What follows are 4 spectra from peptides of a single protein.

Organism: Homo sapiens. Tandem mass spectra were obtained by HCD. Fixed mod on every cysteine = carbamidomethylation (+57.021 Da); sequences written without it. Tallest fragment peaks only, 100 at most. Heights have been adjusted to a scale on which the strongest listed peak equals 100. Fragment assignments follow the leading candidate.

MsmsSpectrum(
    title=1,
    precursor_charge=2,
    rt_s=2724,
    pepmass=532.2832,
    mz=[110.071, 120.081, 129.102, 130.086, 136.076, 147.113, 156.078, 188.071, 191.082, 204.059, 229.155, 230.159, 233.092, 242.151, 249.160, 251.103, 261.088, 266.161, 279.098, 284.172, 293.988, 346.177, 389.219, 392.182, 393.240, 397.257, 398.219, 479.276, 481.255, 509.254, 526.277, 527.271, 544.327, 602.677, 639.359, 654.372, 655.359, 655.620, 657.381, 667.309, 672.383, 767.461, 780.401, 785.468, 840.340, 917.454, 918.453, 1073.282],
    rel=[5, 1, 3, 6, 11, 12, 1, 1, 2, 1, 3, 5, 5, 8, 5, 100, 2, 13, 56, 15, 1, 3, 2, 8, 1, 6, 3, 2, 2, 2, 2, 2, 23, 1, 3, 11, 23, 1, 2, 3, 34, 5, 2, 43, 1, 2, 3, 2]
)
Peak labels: a2 = 251.103, b2 = 279.098, y6 = 785.468, y5 = 672.383, y5-NH3 = 655.359, y4 = 544.327, y2 = 284.172, y2-H2O = 266.161, y1 = 147.113, Imm-Y = 136.076, b3 = 392.182, int IQ = 242.151, y1-NH3 = 130.086, y3 = 397.257, Imm-H = 110.071, int FLH = 398.219, y1-H2O = 129.102, b5 = 667.309, b7 = 917.454, b6 = 780.401, int QFLH = 526.277, int IQF = 389.219, b2-H2O = 261.088, y6++ = 393.240, Imm-F = 120.081
Leading candidate: DYIQFLHK, almost certain, 99%

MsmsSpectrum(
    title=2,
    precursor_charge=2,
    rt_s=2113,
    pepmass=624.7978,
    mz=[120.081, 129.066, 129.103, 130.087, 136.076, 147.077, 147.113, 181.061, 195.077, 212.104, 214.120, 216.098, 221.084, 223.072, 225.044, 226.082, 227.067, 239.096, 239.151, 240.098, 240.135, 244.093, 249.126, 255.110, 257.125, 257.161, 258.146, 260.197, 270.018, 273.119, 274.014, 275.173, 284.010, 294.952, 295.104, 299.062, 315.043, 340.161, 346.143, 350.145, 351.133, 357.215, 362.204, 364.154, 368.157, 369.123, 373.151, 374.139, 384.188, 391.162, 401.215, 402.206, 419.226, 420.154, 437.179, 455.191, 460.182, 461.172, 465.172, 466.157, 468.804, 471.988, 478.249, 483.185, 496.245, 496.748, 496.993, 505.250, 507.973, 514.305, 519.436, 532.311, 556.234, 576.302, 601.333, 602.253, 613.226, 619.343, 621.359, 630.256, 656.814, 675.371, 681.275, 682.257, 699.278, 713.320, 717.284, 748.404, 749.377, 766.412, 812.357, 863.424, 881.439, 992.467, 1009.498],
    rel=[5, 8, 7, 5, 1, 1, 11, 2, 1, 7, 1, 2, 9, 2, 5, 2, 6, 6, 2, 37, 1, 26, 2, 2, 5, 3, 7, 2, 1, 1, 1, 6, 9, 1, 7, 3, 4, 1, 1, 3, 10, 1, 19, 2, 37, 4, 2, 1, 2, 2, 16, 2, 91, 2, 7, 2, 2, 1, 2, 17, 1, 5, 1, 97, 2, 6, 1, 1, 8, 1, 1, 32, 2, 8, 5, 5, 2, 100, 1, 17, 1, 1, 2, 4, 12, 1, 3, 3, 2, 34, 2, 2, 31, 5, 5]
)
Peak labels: y6 = 619.343, b4 = 483.185, y4 = 419.226, b3 = 368.157, b2 = 240.098, y7 = 766.412, y5 = 532.311, y8 = 881.439, int QD = 244.093, y3 = 362.204, b5 = 630.256, b4-NH3 = 466.157, y4-H2O = 401.215, b6-H2O = 699.278, y1 = 147.113, b3-NH3 = 351.133, y2-NH3 = 258.146, a2 = 212.104, y1-H2O = 129.103, y2 = 275.173, y9-NH3 = 992.467, y1-NH3 = 130.087, Imm-F = 120.081, int QQ = 257.125, y6-H2O = 601.333, y9 = 1009.498, b6 = 717.284, y2-H2O = 257.161, b3-H2O = 350.145, y7-H2O = 748.404, b2-NH3 = 223.072, int SQ = 216.098, int QDF = 391.162, b4-H2O = 465.172, y7-NH3 = 749.377, b5-NH3 = 613.226, b7-H2O = 812.357, int GSQ-H2O = 255.110, y9-H2O++ = 496.245, y8-H2O = 863.424, a4 = 455.191, y9++ = 505.250, y5-H2O = 514.305, int GSQ = 273.119, a3 = 340.161
Leading candidate: (-17.03)-QQQDFSIGSQK, almost certain, 99%

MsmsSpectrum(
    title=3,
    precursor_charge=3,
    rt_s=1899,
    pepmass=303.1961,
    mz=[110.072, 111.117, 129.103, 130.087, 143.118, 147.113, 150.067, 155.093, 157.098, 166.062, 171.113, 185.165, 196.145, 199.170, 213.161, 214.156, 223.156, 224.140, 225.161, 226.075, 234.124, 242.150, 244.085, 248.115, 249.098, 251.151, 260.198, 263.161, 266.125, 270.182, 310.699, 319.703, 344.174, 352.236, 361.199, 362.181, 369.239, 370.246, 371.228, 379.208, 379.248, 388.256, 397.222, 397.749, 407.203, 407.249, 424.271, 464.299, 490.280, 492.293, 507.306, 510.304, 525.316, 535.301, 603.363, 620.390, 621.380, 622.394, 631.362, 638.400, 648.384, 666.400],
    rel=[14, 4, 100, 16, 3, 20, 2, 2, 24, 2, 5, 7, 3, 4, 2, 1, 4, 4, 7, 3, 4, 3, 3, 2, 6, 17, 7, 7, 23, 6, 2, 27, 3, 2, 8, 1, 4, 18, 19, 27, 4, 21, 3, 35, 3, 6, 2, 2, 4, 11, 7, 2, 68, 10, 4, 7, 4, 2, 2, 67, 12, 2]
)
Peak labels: y1-H2O = 129.103, y4 = 525.316, y5 = 638.400, y7++ = 397.749, y5++ = 319.703, int LHQ = 379.208, int GV = 157.098, int HQ = 266.125, y3 = 388.256, y1 = 147.113, y3-NH3 = 371.228, y3-H2O = 370.246, int LH = 251.151, y1-NH3 = 130.087, Imm-H = 110.072, b6 = 648.384, int LHQL = 492.293, a6 = 620.390, y4++ = 263.161, y4-H2O = 507.306, int VL-CO = 185.165, y2 = 260.198, b3 = 270.182, b2 = 171.113, int LH-CO = 223.156, y6++ = 369.239, a2 = 143.118, int QL = 242.150, int VL = 213.161, b6-NH3 = 631.362, int QL-CO = 214.156
Leading candidate: IGVLHQLK, almost certain, 99%

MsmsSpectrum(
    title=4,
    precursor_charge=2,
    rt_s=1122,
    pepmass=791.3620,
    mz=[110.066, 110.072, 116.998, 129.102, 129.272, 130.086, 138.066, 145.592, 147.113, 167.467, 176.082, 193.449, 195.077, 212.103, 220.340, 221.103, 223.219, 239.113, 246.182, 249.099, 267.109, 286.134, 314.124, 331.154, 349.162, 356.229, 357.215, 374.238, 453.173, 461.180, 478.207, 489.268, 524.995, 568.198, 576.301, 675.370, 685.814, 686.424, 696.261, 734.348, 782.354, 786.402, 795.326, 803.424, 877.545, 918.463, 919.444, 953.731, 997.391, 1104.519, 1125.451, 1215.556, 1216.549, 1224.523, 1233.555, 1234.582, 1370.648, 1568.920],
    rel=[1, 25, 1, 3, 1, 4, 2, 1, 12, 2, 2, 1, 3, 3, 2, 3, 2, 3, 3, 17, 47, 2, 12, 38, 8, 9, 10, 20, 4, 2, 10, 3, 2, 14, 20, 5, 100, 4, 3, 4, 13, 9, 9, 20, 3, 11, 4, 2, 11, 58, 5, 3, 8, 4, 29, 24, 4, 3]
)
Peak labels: y12++ = 685.814, y10 = 1104.519, int HE = 267.109, b3-H2O = 331.154, y11 = 1233.555, Imm-H = 110.072, y3 = 374.238, y5 = 576.301, y7 = 803.424, int HE-H2O = 249.099, precursor-H2O++ = 782.354, y1 = 147.113, y8 = 918.463, b4 = 478.207, y3-NH3 = 357.215, y7-NH3 = 786.402, y3-H2O = 356.229, b3 = 349.162, y11-NH3 = 1216.549, y6 = 675.370, int HEGE = 453.173, y1-NH3 = 130.086, y13++ = 734.348, y11-H2O = 1215.556, y2 = 246.182, y4 = 489.268, b2 = 212.103, int HE-CO = 239.113, b2-NH3 = 195.077, y1-H2O = 129.102, b4-NH3 = 461.180
Leading candidate: NPHEGEDQVSDQVK, almost certain, 99%

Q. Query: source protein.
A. Max-like protein X (MLX, Q9UH92).

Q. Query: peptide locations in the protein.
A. QQQDFSIGSQK (160-170), DYIQFLHK (182-189), NPHEGEDQVSDQVK (225-238), IGVLHQLK (287-294).

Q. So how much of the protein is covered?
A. They account for 41 of the protein's 298 residues (14%).